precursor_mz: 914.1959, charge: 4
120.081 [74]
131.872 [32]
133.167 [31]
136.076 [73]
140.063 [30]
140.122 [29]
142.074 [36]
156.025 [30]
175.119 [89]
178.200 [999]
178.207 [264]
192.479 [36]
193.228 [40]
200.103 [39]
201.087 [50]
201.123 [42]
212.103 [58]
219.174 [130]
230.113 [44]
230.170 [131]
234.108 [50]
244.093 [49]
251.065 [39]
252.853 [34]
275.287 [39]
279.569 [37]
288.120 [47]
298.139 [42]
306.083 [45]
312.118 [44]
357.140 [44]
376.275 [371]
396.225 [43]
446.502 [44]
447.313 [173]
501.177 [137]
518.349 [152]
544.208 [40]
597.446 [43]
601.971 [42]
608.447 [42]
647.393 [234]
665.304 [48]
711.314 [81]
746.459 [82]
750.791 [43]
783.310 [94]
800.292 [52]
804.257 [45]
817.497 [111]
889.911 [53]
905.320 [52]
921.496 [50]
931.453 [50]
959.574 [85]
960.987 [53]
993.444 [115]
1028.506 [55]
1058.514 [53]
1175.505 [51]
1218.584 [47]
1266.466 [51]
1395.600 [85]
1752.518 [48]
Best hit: NPAPC(+57.02)QDPITGENLASC(+57.02)LQAEAEDIAAAVEAAK(+229.16)
Assignment confidence: 90%
Backbone bonds with an ion: 10 of 32
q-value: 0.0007
Source protein: Aldehyde dehydrogenase family 16 member A1 (Aldh16a1, Q571I9)
Location: 55-87
Measured neutral mass: 3652.754 Da
Order not shown by the fragments: N1-P2, A3-D7, P8-I9, T10-I25
Fragment ions: 376.275 [y1], 447.313 [y2], 518.349 [y3], 647.393 [y4], 746.459 [y5], 817.497 [y6], 959.574 [y8], 212.103 [b2], 783.310 [b7], 993.444 [b9], 1218.584 [parent^3], 288.120 [internal-TGE], 501.177 [internal-PC(+57.02)QD], 711.314 [internal-PC(+57.02)QDPI], 230.170 [whole tag]

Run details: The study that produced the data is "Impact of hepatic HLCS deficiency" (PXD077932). Sample from Mus musculus. Conditions of this sample: run type: fraction series; material: liver; genotype: Hlcs floxed; time: 24 h fasted; tmt mix: eGFP-injected control and iCre-injected Hlcs liver knockout; fraction: 17. The peptides result from digestion with trypsin. Precursors were fragmented using HCD; instrument: Orbitrap Fusion Lumos.